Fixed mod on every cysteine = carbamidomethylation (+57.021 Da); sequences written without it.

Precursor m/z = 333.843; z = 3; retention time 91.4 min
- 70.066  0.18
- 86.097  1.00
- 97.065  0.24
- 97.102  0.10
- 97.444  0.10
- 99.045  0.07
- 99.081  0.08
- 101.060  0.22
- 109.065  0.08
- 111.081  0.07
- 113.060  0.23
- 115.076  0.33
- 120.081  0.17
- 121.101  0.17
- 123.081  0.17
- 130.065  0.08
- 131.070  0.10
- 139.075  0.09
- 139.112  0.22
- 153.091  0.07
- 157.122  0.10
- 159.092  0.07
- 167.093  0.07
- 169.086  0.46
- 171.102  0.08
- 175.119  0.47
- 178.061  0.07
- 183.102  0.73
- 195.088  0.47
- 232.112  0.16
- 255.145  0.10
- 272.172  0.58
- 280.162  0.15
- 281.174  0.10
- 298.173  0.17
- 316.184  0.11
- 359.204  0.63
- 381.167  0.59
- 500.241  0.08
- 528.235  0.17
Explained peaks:
175.12 y1 +R
272.17 y2 +P
359.20 y3 +S
195.09 b2 +GH
381.17 b3 +W
528.24 b4 +F
255.15 y2-17
171.10 y3-18^2+
167.09 a2
500.24 a4
70.07 immonium P
86.10 immonium L/I
120.08 immonium F
159.09 immonium W
First choice: GHWFLSPR
Probability: 0.99
Could also be: none in contention
Formula: C48H66N14O10
Share of listed intensity explained: 51%
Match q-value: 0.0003
Neutral mass: 998.507 Da
Stretches of unproven order: G1-H2

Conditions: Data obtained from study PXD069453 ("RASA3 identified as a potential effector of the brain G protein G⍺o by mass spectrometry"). Species sampled: Mus musculus. Sample details: material: whole brain lysate immunoprecipitate; treatment: anti-Gαo IP, GTPγS; dose: 100 µM nucleotide; extract: gel plug in-gel tryptic digest. The sample was digested using trypsin. Which instrument and fragmentation? Q Exactive Plus and HCD.